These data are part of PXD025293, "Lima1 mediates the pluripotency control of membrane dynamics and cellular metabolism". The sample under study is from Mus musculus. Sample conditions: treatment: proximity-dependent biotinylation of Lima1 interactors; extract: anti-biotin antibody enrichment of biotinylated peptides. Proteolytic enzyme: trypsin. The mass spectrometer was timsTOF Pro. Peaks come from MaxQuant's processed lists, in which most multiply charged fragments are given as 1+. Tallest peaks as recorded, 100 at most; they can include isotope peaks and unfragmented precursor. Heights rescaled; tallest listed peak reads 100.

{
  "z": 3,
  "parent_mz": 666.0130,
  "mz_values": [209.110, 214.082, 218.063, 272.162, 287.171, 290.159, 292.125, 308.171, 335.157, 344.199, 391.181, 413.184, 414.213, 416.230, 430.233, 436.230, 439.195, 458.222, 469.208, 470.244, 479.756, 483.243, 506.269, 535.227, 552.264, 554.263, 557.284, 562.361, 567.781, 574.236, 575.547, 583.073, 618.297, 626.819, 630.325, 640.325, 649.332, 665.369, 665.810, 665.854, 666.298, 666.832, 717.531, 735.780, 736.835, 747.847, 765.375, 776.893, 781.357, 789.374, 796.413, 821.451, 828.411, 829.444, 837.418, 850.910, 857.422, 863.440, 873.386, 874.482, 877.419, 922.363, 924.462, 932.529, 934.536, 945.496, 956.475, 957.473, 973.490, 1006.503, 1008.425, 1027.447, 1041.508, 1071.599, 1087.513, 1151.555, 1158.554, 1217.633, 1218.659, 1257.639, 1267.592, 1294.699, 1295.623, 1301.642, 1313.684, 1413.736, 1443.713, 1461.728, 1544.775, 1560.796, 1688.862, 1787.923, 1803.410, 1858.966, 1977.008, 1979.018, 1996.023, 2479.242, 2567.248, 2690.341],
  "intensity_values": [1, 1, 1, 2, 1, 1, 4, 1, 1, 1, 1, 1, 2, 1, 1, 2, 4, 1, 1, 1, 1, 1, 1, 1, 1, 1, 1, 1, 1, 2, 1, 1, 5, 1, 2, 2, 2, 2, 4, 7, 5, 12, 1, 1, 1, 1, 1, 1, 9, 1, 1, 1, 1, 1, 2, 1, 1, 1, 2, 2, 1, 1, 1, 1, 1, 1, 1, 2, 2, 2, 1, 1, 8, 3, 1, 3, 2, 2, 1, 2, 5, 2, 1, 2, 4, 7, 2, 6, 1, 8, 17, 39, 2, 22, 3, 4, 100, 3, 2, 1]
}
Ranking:
- HAVQFGVNAVSGC(+57.02)QLRPR (99%)
Elemental formula: C85H138N30O24S | Error: -2.5 ppm | Matched intensity: 55% | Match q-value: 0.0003 | Organism: Mus musculus | Neutral mass: 1995.017 Da
Annotated peaks: y6 (829.444); y8 (973.490); y11 (1257.639); y13 (1413.736); y14 (1560.796); y15 (1688.862); y16 (1787.923); y17 (1858.966); b3 (308.171); b4 (436.230); b6 (640.325); b9 (924.462); y8-NH3 (956.475); b3-H2O (290.159); b10-NH3 (1006.503); prec (1996.023)